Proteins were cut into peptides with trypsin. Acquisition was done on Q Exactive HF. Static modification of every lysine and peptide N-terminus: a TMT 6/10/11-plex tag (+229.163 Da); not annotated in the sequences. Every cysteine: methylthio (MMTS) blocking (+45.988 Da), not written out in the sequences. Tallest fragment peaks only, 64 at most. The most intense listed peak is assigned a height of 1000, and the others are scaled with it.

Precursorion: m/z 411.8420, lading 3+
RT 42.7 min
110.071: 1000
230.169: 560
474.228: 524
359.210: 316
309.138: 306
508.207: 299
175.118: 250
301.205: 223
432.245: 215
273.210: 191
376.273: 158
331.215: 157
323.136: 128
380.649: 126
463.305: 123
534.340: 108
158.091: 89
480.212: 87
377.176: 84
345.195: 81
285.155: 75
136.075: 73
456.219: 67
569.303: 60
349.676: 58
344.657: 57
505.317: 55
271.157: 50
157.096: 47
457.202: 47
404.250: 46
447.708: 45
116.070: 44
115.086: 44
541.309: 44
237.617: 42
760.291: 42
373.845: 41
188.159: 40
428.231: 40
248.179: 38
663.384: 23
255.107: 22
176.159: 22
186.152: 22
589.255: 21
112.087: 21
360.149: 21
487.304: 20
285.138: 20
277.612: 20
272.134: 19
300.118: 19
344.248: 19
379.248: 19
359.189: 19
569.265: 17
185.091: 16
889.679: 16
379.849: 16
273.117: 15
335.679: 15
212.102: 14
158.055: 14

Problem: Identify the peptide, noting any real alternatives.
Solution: ECHDPSDR [99%]

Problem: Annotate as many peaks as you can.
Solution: 110.071 (imm. H), 112.087 (imm. R-NH3), 157.096 (internal PS-CO), 158.091 (y1-NH3), 175.118 (y1), 185.091 (internal PS), 230.169 (cleaved tag), 237.617 (y4²⁺), 272.134 (y2-H2O), 273.117 (y2-NH3), 300.118 (internal DPS), 323.136 (b3²⁺), 331.215 (a1), 359.210 (b1), 360.149 (y3-NH3), 377.176 (y3), 380.649 (b4²⁺), 456.219 (y4-H2O), 457.202 (y4-NH3), 474.228 (y4), 480.212 (a2), 508.207 (b2), 589.255 (y5), 760.291 (b4)

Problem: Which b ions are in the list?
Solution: b1, b2, b3 and b4.

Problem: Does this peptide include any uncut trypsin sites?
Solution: No, none.